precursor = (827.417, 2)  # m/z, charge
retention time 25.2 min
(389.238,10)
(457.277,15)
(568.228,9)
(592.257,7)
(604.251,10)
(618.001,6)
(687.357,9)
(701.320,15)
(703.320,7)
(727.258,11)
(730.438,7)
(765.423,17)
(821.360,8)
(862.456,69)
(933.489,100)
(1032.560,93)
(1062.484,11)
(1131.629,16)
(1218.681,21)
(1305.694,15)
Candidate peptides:
#1 SSSSSSVVAGTDSIEIK (0.90)
PTMs: none
Molecular formula: C67H116N18O30
Theoretical neutral mass: 1652.8105 Da
Share of listed intensity explained: 70%
Cleavages seen: 6 of 16
Precursor neutral mass: 1652.819 Da
Ion assignments: 389.238 y3, 687.357 y6-17, 703.320 b8-18, 862.456 y8, 933.489 y9, 1032.560 y10, 1131.629 y11, 1305.694 y13

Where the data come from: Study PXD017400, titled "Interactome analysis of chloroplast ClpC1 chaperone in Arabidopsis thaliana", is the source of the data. The sample was taken from Arabidopsis thaliana. Sample details: material: rosette leaf, StrepTactin affinity eluate. Cleaved with trypsin. For these measurements the instrument was Q Exactive.